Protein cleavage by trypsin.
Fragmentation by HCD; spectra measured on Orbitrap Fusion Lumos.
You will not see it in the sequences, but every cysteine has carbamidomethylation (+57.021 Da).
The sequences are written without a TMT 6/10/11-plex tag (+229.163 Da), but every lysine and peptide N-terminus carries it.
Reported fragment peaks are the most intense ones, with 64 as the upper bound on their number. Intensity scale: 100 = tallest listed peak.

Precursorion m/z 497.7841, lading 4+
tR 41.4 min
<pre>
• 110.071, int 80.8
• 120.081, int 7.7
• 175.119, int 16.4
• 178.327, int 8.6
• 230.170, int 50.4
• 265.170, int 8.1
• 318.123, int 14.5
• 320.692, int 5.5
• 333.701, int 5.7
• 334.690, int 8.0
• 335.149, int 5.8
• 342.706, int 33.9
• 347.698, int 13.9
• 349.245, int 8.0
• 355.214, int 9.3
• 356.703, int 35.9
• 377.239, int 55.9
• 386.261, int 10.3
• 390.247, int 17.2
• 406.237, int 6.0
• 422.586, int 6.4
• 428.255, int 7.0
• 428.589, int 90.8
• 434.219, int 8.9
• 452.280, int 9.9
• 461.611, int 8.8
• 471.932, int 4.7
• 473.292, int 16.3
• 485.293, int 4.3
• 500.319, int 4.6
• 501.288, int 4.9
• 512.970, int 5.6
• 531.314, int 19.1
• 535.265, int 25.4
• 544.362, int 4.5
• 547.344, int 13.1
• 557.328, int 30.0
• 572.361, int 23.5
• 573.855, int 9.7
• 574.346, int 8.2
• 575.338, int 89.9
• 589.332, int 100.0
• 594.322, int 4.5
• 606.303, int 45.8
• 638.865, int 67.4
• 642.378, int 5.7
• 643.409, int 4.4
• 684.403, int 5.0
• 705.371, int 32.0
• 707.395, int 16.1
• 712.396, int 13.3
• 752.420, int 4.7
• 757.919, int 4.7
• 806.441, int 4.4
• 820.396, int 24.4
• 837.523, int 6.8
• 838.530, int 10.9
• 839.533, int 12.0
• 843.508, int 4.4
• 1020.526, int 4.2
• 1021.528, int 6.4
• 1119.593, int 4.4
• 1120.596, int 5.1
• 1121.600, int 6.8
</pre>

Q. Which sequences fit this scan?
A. FPTHVKDVATVCR
Reliability: 99%

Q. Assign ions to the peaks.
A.
mz,ion
589.332,y8^2+
428.589,b7^3+
575.338,b3
110.071,imm(H)
638.865,y9^2+
377.239,b1
230.170,tag ion
606.303,y5
356.703,b4^2+
705.371,y6
557.328,b3-18
535.265,y4
820.396,y7
572.361,internal VKD
390.247,b6^3+
175.119,y1
473.292,internal KD
707.395,y10^2+
318.123,y2-17
347.698,b4-18^2+
712.396,b4
547.344,a3
434.219,y3
461.611,b8^3+
349.245,a1
120.081,imm(F)
406.237,b5^2+
335.149,y2
642.378,b7^2+
684.403,a4
471.932,y10^3+
757.919,y11^2+
806.441,y12^2+
485.293,b9^3+

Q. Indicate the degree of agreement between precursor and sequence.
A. Compared with the calculated m/z (497.7843), the error amounts to -0.3 ppm.